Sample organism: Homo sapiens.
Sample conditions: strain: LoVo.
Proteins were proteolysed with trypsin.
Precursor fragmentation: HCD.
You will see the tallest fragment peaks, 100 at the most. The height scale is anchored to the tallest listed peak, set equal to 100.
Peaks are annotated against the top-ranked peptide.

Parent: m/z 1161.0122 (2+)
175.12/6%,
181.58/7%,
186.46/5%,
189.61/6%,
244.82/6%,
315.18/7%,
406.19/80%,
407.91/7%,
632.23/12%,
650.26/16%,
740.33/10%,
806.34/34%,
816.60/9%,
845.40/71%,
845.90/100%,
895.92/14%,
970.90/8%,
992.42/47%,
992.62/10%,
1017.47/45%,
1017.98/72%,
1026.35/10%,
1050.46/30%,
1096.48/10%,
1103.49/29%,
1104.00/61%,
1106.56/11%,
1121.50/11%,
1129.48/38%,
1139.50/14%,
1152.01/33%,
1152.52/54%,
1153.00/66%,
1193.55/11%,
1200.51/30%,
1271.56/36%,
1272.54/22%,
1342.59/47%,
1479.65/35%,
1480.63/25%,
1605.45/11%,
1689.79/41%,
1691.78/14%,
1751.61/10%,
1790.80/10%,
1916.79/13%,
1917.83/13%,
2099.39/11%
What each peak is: 845.90 is y15²⁺+i | 406.19 is y3 | 1017.98 is y18²⁺+i | 845.40 is y15²⁺ | 1104.00 is y20²⁺+i | 1152.52 is parent-H2O²⁺+i | 1342.59 is y12 | 992.42 is y8 | 1017.47 is y18²⁺ | 1689.79 is y15 | 1129.48 is y9 | 1271.56 is y11 | 1479.65 is y13 | 806.34 is y7 | 1152.01 is parent-H2O²⁺ | 1050.46 is b10 | 1200.51 is y10 | 1103.49 is y20²⁺ | 650.26 is y5 | 895.92 is y16²⁺ | 632.23 is b6 | 1121.50 is b11 | 740.33 is y13²⁺ | 175.12 is y1
Putative peptide: DGDGWTPLHAAAHWGVEDAC(+57.02)R
Confidence: confident, 99%
Other contenders: none
Monoisotopic mass: 2320.0080 Da | Error: +0.8 ppm | Taxon: Homo sapiens | Precursor neutral mass: 2320.010 Da